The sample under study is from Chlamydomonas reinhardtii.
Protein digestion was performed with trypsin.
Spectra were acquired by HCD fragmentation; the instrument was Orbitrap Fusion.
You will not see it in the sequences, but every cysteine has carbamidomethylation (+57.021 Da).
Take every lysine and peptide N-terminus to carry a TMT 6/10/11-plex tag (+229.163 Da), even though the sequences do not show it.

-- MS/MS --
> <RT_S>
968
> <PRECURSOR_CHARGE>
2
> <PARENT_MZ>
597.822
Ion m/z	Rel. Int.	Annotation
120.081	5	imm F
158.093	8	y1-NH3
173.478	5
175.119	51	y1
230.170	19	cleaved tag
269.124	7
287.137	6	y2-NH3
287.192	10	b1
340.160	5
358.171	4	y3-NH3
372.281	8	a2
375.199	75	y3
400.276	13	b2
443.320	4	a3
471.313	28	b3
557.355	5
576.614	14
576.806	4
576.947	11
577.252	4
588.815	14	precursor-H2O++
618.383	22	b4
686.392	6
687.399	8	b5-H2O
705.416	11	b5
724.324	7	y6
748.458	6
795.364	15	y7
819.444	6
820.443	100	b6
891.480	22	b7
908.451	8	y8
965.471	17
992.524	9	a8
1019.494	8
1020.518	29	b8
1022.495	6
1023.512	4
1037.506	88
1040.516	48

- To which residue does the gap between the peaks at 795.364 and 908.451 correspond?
  The spacing comes out at 113.087. That corresponds to leucine or isoleucine (L/I), residue mass 113.084.

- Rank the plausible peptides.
  GLAFSDAER, confident

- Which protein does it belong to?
  Uncharacterized protein (CHLRE_06g251400v5, A8HYN3), residues 83 to 91.

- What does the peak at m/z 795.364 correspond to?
  At m/z 795.364: y7, corresponding to the last 7 residues (AFSDAER), charge 1+.